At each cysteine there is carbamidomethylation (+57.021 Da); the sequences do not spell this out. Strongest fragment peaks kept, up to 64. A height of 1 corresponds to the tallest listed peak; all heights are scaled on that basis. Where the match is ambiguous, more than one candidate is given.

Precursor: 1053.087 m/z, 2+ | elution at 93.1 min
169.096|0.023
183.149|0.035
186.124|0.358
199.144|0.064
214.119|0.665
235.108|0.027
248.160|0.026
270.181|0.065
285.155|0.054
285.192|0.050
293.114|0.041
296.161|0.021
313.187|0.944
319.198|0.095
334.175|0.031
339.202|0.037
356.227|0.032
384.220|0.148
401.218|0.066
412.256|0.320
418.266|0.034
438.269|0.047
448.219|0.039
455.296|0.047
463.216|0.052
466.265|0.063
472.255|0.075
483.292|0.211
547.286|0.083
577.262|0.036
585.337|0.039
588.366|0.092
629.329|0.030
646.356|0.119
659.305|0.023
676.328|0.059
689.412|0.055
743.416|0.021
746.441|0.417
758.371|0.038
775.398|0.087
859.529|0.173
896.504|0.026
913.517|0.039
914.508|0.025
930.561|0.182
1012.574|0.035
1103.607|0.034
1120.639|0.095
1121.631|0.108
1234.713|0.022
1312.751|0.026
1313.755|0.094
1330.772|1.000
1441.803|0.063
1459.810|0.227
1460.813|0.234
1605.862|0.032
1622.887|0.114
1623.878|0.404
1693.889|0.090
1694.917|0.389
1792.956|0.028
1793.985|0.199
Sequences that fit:
1) NVVVAYEPIW(+3.99)AIGTGLVATK (prob. 90%)
Formula: C98H157N23O28
Monoisotopic mass: 2104.1568 Da
Backbone bonds with an ion: 15 of 19
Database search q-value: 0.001
Source protein: Triosephosphate isomerase (SMACR_02004, A0A8S8ZJU5)
Species: Sordaria macrospora
Observed mass: 2104.159 Da
Fragment assignments: a2 186.124; int VV 199.144; b2 214.119; int AY 235.108; y2 248.160; int VVA 270.181; a3 285.192; int YE 293.114; b3-NH3 296.161; b3 313.187; y3 319.198; int VAY 334.175; int PIW(+3.99) 401.218; b4 412.256; y4 418.266; a5 455.296; int VAYE 463.216; b5-NH3 466.265; int PIW(+3.99)A 472.255; b5 483.292; int PIW(+3.99)AI 585.337; y6 588.366; b6-NH3 629.329; b6 646.356; y7 689.412; y8 746.441; b7-NH3 758.371; b7 775.398; y9 859.529; y10 930.561; y11-NH3 1103.607; y11 1120.639; y13-H2O 1312.751; y13-NH3 1313.755; y13 1330.772; y14-H2O 1441.803; y14 1459.810; y14 M+1 1460.813; y15-NH3 1605.862; y15 1622.887

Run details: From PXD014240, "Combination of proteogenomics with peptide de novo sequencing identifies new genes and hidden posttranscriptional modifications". This one is from Sordaria macrospora. Enzymatic digestion was performed using trypsin.